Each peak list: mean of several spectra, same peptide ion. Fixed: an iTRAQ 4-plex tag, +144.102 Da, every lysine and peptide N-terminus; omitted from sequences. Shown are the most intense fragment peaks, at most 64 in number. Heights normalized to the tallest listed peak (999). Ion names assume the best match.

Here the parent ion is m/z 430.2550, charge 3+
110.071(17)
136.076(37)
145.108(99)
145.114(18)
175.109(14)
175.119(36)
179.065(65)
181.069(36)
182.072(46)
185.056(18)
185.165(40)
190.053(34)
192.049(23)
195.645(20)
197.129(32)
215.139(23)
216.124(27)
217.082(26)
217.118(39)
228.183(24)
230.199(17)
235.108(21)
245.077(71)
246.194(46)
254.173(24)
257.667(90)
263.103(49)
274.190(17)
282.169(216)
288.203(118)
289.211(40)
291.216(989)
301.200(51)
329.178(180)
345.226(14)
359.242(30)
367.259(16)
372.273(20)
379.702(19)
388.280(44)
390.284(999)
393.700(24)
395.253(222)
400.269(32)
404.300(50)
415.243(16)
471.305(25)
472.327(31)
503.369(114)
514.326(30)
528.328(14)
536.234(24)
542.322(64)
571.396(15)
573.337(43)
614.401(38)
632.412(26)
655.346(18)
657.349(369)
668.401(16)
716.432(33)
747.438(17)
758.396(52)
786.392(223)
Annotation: 291.216 [y1]; 390.284 [y2]; 195.645 [y2^2]; 503.369 [y3]; 632.412 [y4]; 747.438 [y5]; 282.169 [b1]; 395.253 [b2]; 542.322 [b3]; 657.349 [b4]; 329.178 [b4^2]; 786.392 [b5]; 393.700 [b5^2]; 274.190 [y1-17]; 372.273 [y2-18]; 614.401 [y4-18]; 254.173 [a1]; 367.259 [a2]; 514.326 [a3]; 758.396 [a5]; 217.082 [internal-DE-28]; 235.108 [internal-FD-28]; 245.077 [internal-DE]; 263.103 [internal-FD]; 110.071 [imm(H)]; 145.108 [whole tag]
Interpretation: HLFDEIVK 0.99
PTMs: only the fixed ones | Calculated mass: 1287.7431 Da | Explained intensity: 75% | Bonds covered: 7 of 7 | Order taken from the database: none

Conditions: Sampled organism(s): Plasmodium falciparum. Ion dissociation was performed by HCD.